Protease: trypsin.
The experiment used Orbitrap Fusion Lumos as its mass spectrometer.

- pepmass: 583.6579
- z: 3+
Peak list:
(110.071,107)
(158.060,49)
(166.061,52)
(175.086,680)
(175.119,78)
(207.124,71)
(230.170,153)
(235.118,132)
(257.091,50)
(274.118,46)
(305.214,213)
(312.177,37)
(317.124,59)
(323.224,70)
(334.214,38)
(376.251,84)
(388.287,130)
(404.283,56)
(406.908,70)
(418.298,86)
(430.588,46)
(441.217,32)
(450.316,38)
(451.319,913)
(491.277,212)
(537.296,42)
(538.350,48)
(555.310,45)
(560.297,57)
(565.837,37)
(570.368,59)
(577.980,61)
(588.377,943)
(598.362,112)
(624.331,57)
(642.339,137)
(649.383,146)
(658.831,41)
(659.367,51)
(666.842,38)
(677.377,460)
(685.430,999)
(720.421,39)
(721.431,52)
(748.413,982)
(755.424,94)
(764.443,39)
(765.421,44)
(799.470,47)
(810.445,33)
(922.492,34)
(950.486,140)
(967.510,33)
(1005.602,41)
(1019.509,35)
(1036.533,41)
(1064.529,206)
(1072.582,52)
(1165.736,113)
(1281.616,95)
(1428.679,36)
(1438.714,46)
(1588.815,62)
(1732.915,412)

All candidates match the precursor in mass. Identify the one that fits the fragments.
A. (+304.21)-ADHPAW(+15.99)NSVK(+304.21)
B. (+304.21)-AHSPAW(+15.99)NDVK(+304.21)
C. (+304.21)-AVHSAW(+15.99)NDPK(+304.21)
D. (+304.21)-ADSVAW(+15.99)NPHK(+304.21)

D fits best. Count the b and y ions that match: 3 for A, 3 for B, 2 for C and 11 for D.

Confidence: strong, 90%
Fragment matches:
| m/z | ion |
|---|---|
| 685.430 | y3+ |
| 748.413 | b5+ |
| 588.377 | y2+ |
| 451.319 | y1+ |
| 677.377 | b4+ |
| 305.214 | whole tag |
| 491.277 | b2+ |
| 1064.529 | b7+ |
| 649.383 | a4+ |
| 950.486 | b6+ |
| 235.118 | PH internal |
| 110.071 | immonium H |
| 1281.616 | b9-NH3+ |
| 376.251 | b1+ |
| 207.124 | PH-CO internal |
| 577.980 | precursor-NH3+++ |
| 317.124 | W(+15.99)N internal |
| 570.368 | y2-H2O+ |
| 560.297 | b3-H2O+ |
| 1072.582 | y6+ |
| 659.367 | b4-H2O+ |
| 799.470 | y4+ |
| 274.118 | AW(+15.99) internal |
| 1036.533 | a7+ |
| 720.421 | a5+ |
| 922.492 | a6+ |